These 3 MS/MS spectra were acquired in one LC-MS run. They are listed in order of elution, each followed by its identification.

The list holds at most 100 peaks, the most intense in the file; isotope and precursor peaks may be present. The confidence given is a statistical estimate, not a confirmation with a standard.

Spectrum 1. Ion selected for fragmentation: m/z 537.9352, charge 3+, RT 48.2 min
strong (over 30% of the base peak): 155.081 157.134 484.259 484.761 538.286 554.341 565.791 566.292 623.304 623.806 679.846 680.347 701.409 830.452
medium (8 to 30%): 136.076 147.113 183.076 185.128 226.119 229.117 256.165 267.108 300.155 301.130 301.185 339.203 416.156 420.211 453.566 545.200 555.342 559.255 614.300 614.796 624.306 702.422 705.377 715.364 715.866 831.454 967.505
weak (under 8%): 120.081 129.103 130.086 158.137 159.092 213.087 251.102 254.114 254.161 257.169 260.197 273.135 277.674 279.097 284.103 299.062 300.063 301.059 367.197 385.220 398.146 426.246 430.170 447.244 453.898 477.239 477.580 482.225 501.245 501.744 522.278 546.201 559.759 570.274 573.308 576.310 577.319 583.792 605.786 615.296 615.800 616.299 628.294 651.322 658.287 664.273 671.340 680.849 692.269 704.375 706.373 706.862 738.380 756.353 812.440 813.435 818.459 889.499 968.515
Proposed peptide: [Gln->pyro-Glu]-QAALDYHEFPRPGK
Assignment confidence: 99%
Labelled peaks:
imm(F)	120.08
y1-H2O	129.10
y1-NH3	130.09
imm(Y)	136.08
y1	147.11
a2	155.08
internal AL-CO	157.13
internal AL-CO isotope	158.14
b2	183.08
internal AL	185.13
a3	226.12
internal LD	229.12
internal DY-CO	251.10
b3	254.11
internal PR	254.16
internal AAL	256.17
internal AAL isotope	257.17
internal HE	267.11
internal YH-CO	273.14
y5^2	277.67
internal DY	279.10
internal ALD	300.16
internal YH	301.13
y3	301.19
a4	339.20
b4	367.20
internal DYH	416.16
internal YHE	430.17
y11^3	453.57
y11^3 isotope	453.90
b5	482.23
y8^2	484.26
y8^2 isotope	484.76
internal DYHE	545.20
internal DYHE isotope	546.20
y5	554.34
y5 isotope	555.34
y9^2	565.79
y9^2 isotope	566.29
y10-H2O^2	614.30
y10-NH3^2	614.80
y10-NH3^2 isotope	615.30
y10^2	623.30
y10^2 isotope	623.81
y10^2 2nd isotope	624.31
y11^2	679.85
y11^2 isotope	680.35
y11^2 2nd isotope	680.85
y6	701.41
y12^2	715.36
y12^2 isotope	715.87
y7-H2O	812.44
y7	830.45
y7 isotope	831.45
y8	967.51
y8 isotope	968.52

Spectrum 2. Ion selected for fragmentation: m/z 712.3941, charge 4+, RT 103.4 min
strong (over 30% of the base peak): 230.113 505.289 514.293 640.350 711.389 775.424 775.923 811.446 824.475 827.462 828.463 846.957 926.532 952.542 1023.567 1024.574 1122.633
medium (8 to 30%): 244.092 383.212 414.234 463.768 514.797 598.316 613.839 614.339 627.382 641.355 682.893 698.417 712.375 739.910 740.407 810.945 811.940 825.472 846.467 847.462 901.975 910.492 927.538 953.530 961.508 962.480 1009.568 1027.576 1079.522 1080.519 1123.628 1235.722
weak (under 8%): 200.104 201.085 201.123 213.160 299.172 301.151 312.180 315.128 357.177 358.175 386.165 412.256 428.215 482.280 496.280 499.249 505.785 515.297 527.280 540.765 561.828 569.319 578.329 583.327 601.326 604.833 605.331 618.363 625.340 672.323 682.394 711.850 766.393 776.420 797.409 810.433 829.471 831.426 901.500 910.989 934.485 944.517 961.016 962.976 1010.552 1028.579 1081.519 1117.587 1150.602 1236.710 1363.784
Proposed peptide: KGVQTLAEVTQAAADGALVAQLAGTVAHR
Assignment confidence: 99%
Labelled peaks:
internal QA	200.10
internal AE	201.09
internal VT	201.12
internal LV	213.16
internal QT	230.11
internal ADG	244.09
internal VAQ	299.17
internal TQA	301.15
y2	312.18
internal AADG	315.13
internal DGAL	357.18
y3	383.21
internal LVAQ	412.26
b8^2	414.23
b9^2	463.77
y4	482.28
b5-H2O	496.28
b10-H2O^2	505.29
b5	514.29
b5 isotope	515.30
y11^2	561.83
b11-H2O^2	569.32
b11^2	578.33
y5	583.33
b12-H2O^2	604.83
b12-H2O^2 isotope	605.33
b12^2	613.84
b12^2 isotope	614.34
y12^2	618.36
b6	627.38
y6	640.35
y6 isotope	641.36
y14^2	682.39
b7	698.42
y15^2	739.91
y15^2 isotope	740.41
y16^2	775.42
y16^2 isotope	775.92
y16^2 2nd isotope	776.42
b17-H2O^2	797.41
b8-NH3	810.43
y17^2	810.95
y17^2 isotope	811.45
y8	824.48
y8 isotope	825.47
b8	827.46
b8 isotope	828.46
b8 2nd isotope	829.47
y18^2	846.47
y19-H2O^2	901.50
y19-NH3^2	901.98
y19^2	910.49
y19^2 isotope	910.99
b9	926.53
b9 isotope	927.54
y9	952.54
y20^2	961.02
b10-H2O	1009.57
y21^2	1010.55
y10	1023.57
y10 isotope	1024.57
b10	1027.58
b10 isotope	1028.58
y11	1122.63
y11 isotope	1123.63
y12	1235.72
y14	1363.78

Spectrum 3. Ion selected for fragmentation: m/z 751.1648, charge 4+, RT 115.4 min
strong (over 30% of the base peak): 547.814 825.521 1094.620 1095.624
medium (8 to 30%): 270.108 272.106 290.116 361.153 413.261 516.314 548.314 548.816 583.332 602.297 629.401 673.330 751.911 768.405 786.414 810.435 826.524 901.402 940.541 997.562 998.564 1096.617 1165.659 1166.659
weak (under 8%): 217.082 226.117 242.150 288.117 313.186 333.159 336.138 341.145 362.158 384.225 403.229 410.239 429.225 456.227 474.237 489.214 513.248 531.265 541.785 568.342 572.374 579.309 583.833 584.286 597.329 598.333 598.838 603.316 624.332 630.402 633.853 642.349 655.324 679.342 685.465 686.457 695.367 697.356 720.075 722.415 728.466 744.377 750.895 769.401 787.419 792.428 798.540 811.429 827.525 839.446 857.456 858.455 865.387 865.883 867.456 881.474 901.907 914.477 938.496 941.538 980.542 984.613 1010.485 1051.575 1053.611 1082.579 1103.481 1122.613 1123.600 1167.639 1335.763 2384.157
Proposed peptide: ASMAIGAALAGPALASEALGLAPGDPVLLVER
Assignment confidence: 99%
Labelled peaks:
internal SE	217.08
internal AGP	226.12
internal AIG	242.15
internal PGD	270.11
b3-H2O	272.11
internal ASE	288.12
b3	290.12
internal AIGA	313.19
a4	333.16
internal APGD	341.15
b4	361.15
b4 isotope	362.16
y3	403.23
y7^2	413.26
b5-H2O	456.23
b5	474.24
b6-H2O	513.25
y4	516.31
b6	531.27
y10^2	547.81
y10^2 isotope	548.31
y10^2 2nd isotope	548.82
internal PGDPVL	579.31
y11^2	583.33
y11^2 isotope	583.83
b7-H2O	584.29
b7	602.30
y5	629.40
y5 isotope	630.40
b8-H2O	655.32
b8	673.33
y6	728.47
b9-H2O	768.41
b9	786.41
b9 isotope	787.42
y7	825.52
y7 isotope	826.52
y7 2nd isotope	827.53
b10-H2O	839.45
b10	857.46
b10 isotope	858.46
b11	914.48
y8	940.54
y8 isotope	941.54
y9-NH3	980.54
y9	997.56
y9 isotope	998.56
y10	1094.62
y10 isotope	1095.62
y11	1165.66
y11 isotope	1166.66
y13	1335.76

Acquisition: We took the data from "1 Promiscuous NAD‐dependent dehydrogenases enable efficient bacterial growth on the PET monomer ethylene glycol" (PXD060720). Organism of origin: Paracoccus denitrificans SD1. Experimental condition: material: cells. Enzyme used for proteolysis: trypsin. The instrument in this experiment was Orbitrap Exploris 480; ions were fragmented by HCD.